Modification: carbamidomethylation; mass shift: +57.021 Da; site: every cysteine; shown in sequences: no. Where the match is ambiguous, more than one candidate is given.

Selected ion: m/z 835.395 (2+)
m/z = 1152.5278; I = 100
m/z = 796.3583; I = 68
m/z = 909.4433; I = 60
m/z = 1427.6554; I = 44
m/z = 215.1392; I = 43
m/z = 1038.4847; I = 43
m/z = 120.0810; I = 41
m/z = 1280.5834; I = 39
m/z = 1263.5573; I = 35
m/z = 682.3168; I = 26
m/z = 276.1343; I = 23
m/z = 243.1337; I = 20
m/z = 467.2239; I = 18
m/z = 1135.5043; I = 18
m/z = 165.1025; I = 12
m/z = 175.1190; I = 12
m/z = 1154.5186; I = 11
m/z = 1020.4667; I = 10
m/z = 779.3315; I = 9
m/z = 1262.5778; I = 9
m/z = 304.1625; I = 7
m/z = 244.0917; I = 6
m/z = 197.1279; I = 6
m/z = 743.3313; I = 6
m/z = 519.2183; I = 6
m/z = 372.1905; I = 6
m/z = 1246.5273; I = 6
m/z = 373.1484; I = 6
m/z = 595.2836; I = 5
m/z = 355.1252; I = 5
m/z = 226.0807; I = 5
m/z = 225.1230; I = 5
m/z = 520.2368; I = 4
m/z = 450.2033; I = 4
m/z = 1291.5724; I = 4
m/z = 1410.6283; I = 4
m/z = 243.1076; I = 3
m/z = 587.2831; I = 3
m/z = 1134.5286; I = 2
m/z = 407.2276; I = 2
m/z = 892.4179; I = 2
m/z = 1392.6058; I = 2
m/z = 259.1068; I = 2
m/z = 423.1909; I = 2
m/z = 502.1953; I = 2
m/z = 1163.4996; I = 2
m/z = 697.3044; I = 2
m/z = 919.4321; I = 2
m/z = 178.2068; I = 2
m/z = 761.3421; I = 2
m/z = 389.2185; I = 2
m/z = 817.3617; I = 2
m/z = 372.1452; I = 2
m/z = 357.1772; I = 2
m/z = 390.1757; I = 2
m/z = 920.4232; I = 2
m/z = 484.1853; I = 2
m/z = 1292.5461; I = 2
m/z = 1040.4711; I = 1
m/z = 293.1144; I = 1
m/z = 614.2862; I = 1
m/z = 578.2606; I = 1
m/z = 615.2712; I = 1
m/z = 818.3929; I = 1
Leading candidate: EIFQNEINSQYER
Probability: 0.99
PTMs: none
Matched intensity: 89%
Cleavages seen: 11 of 12
Protein's organism: Trichoplusia ni
Observed mass: 1668.775 Da
Residues whose order the peaks leave open: E1-I2
Identified fragments:
1152.5278,y9
796.3583,y6
909.4433,y7
1427.6554,y11
215.1392,a2
1038.4847,y8
120.0810,immonium F
1280.5834,y10
1263.5573,y10-NH3
682.3168,y5
276.1343,int(FQ)
243.1337,b2
467.2239,y3
1135.5043,y9-NH3
175.1190,y1
1020.4667,y8-H2O
779.3315,y6-NH3
1262.5778,y10-H2O
304.1625,y2
244.0917,int(NE)
743.3313,b6-H2O
519.2183,int(FQNE)
372.1905,b3-H2O
595.2836,y4
226.0807,int(NE-H2O)
225.1230,b2-H2O
450.2033,y3-NH3
1410.6283,y11-NH3
243.1076,int(QN)
892.4179,y7-NH3
761.3421,b6
389.2185,int(IFQ)
357.1772,int(NEI)
390.1757,int(FQN)
293.1144,int(YE)
578.2606,y4-NH3
615.2712,b5-NH3

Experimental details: Species in the dataset: Spodoptera frugiperda and Trichoplusia ni. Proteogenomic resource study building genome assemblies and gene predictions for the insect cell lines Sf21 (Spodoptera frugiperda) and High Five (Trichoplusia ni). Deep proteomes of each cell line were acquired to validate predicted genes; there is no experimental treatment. Sample conditions: strain: High Five; material: cells; extract: tryptic peptides, high pH reversed-phase prefractionated; method: MaxQuant Andromeda peak list, HCD FTMS. Protease used: trypsin. Where isotope peaks gave a fragment's charge, it was converted to its singly charged m/z.